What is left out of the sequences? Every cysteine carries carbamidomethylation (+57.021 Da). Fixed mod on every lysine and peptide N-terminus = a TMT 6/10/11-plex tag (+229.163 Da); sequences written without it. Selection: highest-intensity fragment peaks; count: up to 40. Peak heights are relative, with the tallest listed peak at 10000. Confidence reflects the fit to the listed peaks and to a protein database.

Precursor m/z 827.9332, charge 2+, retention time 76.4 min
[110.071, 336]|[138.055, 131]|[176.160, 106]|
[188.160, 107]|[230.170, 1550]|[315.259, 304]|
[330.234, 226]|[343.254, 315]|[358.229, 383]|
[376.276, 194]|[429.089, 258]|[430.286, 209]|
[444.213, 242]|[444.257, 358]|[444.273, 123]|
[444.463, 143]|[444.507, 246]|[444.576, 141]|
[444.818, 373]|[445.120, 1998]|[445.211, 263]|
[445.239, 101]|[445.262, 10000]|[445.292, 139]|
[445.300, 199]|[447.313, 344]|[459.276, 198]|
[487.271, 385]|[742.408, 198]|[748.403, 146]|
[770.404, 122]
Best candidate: QEPWHGEN(+0.98)AK, 80%
Fragment matches:
[110.071, 336] [imm(H)]|[138.055, 131] [?]|[176.160, 106] [?]|
[188.160, 107] [?]|[230.170, 1550] [whole tag]|[315.259, 304] [?]|
[330.234, 226] [a1]|[343.254, 315] [?]|[358.229, 383] [b1]|
[376.276, 194] [y1]|[429.089, 258] [?]|[430.286, 209] [y2-NH3]|
[444.213, 242] [?]|[444.257, 358] [?]|[444.273, 123] [?]|
[444.463, 143] [?]|[444.507, 246] [?]|[444.576, 141] [?]|
[444.818, 373] [?]|[445.120, 1998] [?]|[445.211, 263] [?]|
[445.239, 101] [?]|[445.262, 10000] [?]|[445.292, 139] [?]|
[445.300, 199] [?]|[447.313, 344] [y2]|[459.276, 198] [a2]|
[487.271, 385] [b2]|[742.408, 198] [a4]|[748.403, 146] [y5]|
[770.404, 122] [b4]

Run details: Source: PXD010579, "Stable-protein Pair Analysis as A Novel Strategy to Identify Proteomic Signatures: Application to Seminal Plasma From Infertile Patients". Material from Homo sapiens was analysed. The study sought seminal plasma proteome signatures of infertile men grouped by semen parameters (normozoospermic, asthenozoospermic, oligozoospermic, azoospermic; 4 each). It used TMT 10-plex quantification in two multiplex pools, each with 8 patient samples plus a pooled internal control, and analysed stable-protein pairs. The single deposited run is one multiplexed pool mixing several patient groups. Conditions of this sample: material: seminal plasma. Peptides were produced with trypsin as the protease. Run on LTQ Orbitrap Velos, fragmented with HCD.